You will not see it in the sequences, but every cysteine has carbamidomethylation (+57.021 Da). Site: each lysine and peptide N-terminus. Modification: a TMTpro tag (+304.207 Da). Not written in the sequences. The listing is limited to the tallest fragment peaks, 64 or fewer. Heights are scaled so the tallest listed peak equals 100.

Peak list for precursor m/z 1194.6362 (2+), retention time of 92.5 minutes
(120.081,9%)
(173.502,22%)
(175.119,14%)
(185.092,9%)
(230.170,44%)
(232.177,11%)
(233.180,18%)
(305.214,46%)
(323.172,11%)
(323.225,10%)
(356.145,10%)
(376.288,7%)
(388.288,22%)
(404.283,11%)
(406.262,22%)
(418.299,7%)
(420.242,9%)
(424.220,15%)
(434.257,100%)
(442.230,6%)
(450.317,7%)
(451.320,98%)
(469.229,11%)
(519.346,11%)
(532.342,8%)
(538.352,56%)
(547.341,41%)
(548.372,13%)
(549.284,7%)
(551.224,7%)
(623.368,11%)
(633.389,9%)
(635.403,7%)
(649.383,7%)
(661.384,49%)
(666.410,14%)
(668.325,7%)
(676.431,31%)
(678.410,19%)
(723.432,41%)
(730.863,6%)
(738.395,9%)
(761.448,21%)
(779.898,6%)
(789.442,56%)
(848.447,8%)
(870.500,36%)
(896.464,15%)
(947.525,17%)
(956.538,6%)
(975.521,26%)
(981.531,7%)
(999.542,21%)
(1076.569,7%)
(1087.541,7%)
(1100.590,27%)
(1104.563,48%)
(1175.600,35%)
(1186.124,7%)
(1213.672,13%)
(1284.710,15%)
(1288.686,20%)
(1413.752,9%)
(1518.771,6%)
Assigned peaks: 451.320 y1; 538.352 y2; 666.410 y3; 723.432 y4; 870.500 y5; 999.542 y6; 1100.590 y7; 1213.672 y8; 1284.710 y9; 1413.752 y10; 434.257 b1; 547.341 b2; 661.384 b3; 789.442 b4; 975.521 b5; 1104.563 b6; 1175.600 b7; 1288.686 b8; 1518.771 b10; 649.383 y3-17; 981.531 y6-18; 1087.541 b6-17; 406.262 a1; 519.346 a2; 633.389 a3; 761.448 a4; 947.525 a5; 1076.569 a6; 1186.124 precursor-17(2+); 120.081 immonium F; 305.214 intact tag
Proposed peptide: ELNQWEALTEFGQSK
Chance of being right: 99%
Modified residues: only the fixed ones; Matched intensity: 69%; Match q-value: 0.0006; Observed mass: 2387.258 Da; Stretches of unproven order: none

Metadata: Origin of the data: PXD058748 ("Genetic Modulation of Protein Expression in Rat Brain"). Sample: Rattus norvegicus. The sample: material: whole brain. Cleavage enzyme: trypsin. Fragmentation: HCD; instrument: Orbitrap Fusion.